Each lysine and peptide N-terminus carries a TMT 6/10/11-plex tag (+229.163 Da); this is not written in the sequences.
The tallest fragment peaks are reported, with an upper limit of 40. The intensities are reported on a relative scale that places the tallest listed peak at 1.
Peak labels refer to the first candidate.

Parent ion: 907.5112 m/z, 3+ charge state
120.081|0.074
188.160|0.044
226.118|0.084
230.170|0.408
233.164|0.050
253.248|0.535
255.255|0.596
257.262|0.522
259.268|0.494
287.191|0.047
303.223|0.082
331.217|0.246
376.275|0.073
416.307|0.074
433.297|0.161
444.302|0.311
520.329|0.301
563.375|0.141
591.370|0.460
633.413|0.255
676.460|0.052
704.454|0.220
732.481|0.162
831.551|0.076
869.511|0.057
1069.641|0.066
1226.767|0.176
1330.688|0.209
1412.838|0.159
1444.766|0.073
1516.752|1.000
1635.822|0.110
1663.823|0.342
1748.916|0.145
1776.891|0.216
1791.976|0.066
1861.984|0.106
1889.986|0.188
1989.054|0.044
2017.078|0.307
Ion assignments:
1516.752 → b(11)
591.370 → b(3)
230.170 → intact tag
1663.823 → b(12)
444.302 → b(2)
2017.078 → y(16)
520.329 → y(3)
633.413 → y(4)
331.217 → b(1)
704.454 → b(4)
1776.891 → b(13)
1889.986 → b(14)
732.481 → y(5)
433.297 → y(2)
1412.838 → y(11)
1748.916 → a(13)
563.375 → a(3)
1635.822 → a(12)
1861.984 → a(14)
226.118 → internal-PQ
303.223 → a(1)
831.551 → y(6)
416.307 → a(2)
120.081 → imm F
376.275 → y(1)
1791.976 → y(14)
676.460 → a(4)
1989.054 → b(15)
Sequences that fit:
#1 TLFLPQYTDADFILVVLSGK with a sodium ion in place of a proton (+21.982 Da); the site is not settled (confidence 45%)
#2 TIFLPQYTDADFILVVLSGK, carrying a sodium ion in place of a proton (+21.982 Da) at an undetermined site (confidence 45%)

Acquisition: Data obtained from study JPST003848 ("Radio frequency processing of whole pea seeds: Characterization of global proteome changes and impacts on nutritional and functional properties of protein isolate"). The sample was prepared from Lathyrus oleraceus subsp. oleraceus. Sample conditions: material: seed protein isolate. The proteins had been digested by trypsin. Instrument = Q Exactive.